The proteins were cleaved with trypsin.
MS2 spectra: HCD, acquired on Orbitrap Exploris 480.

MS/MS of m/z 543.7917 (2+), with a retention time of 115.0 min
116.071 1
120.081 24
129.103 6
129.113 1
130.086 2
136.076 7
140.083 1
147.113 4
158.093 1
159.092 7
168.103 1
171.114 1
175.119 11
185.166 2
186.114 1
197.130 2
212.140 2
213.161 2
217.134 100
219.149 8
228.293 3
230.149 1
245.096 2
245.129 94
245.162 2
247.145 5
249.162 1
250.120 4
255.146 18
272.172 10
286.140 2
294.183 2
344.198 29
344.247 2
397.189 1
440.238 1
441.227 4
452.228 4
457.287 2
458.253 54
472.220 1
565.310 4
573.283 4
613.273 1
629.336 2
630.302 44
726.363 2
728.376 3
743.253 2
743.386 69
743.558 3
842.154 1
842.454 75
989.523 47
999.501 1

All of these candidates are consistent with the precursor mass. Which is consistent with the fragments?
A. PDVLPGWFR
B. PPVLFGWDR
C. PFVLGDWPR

C, peptide PFVLGDWPR.

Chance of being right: 99%
Annotated peaks: y1 = 175.12, y2 = 272.17, y3 = 458.25, y4 = 573.28, y5 = 630.30, y6 = 743.39, y7 = 842.45, y8 = 989.52, b2 = 245.13, b3 = 344.20, b4 = 457.29, b6 = 629.34, y1-17 = 158.09, y2-17 = 255.15, y3-17 = 441.23, y5-17 = 613.27, y6-17 = 726.36, a2 = 217.13, int(LG) = 171.11, int(VL-28) = 185.17, int(VL) = 213.16, int(FV-28) = 219.15, int(FV) = 247.15, int(LGD) = 286.14, int(LGDW) = 472.22, immonium F = 120.08, immonium R = 129.11, immonium W = 159.09